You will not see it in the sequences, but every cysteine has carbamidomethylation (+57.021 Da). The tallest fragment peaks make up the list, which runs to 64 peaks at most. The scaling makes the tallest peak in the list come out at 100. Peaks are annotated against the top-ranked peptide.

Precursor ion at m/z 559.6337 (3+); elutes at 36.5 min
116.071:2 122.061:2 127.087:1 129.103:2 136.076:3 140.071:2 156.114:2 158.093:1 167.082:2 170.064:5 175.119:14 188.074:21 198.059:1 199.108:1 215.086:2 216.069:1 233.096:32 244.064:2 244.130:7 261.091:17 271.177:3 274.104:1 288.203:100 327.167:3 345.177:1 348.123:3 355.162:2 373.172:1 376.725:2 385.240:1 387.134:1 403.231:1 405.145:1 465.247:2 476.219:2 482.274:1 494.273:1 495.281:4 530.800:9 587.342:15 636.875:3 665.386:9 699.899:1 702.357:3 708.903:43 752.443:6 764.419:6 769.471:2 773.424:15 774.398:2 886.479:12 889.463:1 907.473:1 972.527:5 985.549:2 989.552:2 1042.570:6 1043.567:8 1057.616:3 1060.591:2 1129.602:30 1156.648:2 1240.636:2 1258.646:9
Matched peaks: y1 +R = 175.119, y2 +I = 288.203, y3 +D = 403.231, y6 +PLR = 769.471, y6^2 = 385.240, y8 +GY = 989.552, y8^2 = 495.281, y9 +A = 1060.591, y9^2 = 530.800, y10^2 +I = 587.342, y11^2 +V = 636.875, y12^2 +G = 665.386, y13^2 +S = 708.903, y14^2 +E = 773.424, b2 +ME = 261.091, b3 +S = 348.123, b4 +G = 405.145, y1-NH3 = 158.093, y2-NH3 = 271.177, y6-NH3 = 752.443, y6-NH3^2 = 376.725, y8-NH3 = 972.527, y9-NH3 = 1043.567, y10-NH3 = 1156.648, y13-H2O^2 = 699.899, y14-H2O^2 = 764.419, b4-H2O = 387.134, a2 = 233.096, internal SGV = 244.130, internal ESG = 274.104, internal ESGV = 373.172, internal PLRD = 482.274, immonium Y = 136.076
Likeliest peptide: MESGVIAGYPLRDIR - 99%
Mods: none
Monoisotopic mass: 1675.8716 Da
Bond coverage: 11 of 14
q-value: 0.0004
Protein match: Elongation factor G (fusA, A0A0S4KTS3)
Location: 549-563
Species: Candidatus Nitrospira
Precursor neutral mass: 1675.879 Da

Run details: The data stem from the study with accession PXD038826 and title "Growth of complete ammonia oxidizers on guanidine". Material from Candidatus Nitrospira inopinata was analysed. The digestion used trypsin. Instrument: Q Exactive HF (fragmentation by HCD).